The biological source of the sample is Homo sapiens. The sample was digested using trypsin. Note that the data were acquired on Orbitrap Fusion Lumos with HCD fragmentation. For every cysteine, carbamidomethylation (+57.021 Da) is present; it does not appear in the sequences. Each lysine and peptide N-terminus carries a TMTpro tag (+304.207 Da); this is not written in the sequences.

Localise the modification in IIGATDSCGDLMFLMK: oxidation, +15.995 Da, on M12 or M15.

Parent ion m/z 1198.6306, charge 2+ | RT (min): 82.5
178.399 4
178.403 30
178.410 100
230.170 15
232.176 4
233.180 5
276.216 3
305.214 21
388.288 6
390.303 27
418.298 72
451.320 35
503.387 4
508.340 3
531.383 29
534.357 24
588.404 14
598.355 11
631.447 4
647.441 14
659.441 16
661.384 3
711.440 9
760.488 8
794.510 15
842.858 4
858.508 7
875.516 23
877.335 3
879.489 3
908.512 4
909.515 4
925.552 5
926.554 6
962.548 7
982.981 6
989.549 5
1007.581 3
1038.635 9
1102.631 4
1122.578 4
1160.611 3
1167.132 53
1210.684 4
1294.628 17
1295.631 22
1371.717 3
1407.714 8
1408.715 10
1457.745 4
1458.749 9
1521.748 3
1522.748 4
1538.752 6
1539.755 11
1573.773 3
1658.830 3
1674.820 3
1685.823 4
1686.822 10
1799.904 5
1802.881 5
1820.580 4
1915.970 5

site: M15 | peptide: IIGATDSCGDLMFLM[Oxidation]K. What is seen for y2 at 598.355, y3 at 711.440 and y4 at 858.508 fits M15 and does not fit M12.

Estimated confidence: very high
Labelled peaks: 305.214 -> whole tag, 390.303 -> a1, 418.298 -> b1, 451.320 -> y1, 503.387 -> a2, 531.383 -> b2, 534.357 -> y2-CH4SO, 588.404 -> b3, 598.355 -> y2, 631.447 -> a4, 647.441 -> y3-CH4SO, 659.441 -> b4, 711.440 -> y3, 760.488 -> b5, 794.510 -> y4-CH4SO, 858.508 -> y4, 875.516 -> b6, 925.552 -> y5-CH4SO, 926.554 -> y5-CH4SO 13C, 962.548 -> b7, 989.549 -> y5, 1038.635 -> y6-CH4SO, 1102.631 -> y6, 1122.578 -> b8, 1210.684 -> y8-CH4SO, 1294.628 -> b10, 1295.631 -> b10 13C, 1407.714 -> b11, 1408.715 -> b11 13C, 1457.745 -> y10-CH4SO, 1521.748 -> y10, 1522.748 -> y10 13C, 1538.752 -> b12, 1539.755 -> b12 13C, 1685.823 -> b13